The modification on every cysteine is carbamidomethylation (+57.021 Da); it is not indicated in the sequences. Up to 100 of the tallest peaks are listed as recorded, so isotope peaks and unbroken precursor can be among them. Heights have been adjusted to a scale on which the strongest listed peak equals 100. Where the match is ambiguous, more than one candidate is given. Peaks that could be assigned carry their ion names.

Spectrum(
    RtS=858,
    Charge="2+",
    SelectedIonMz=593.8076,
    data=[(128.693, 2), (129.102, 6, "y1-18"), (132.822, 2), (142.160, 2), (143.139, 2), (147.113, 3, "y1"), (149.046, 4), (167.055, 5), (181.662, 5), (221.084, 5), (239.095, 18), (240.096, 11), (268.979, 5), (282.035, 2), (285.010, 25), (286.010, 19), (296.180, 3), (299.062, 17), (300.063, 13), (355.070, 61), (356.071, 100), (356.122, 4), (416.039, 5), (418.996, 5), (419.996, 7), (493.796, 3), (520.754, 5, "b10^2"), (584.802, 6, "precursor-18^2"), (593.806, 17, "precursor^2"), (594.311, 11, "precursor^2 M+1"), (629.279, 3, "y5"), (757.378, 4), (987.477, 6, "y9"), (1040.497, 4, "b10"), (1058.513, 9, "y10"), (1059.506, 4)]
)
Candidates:
1) KAGTTVTHEDK 90%
Error: +1.4 ppm
Share of listed intensity explained: 17%
Cleavages seen: 4 of 10
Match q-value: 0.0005
Measured neutral mass: 1185.601 Da

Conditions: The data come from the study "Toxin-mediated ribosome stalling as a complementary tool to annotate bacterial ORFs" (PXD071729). Material from Mycobacterium tuberculosis H37Rv was analysed. enzyme=trypsin. Measured on Orbitrap Eclipse.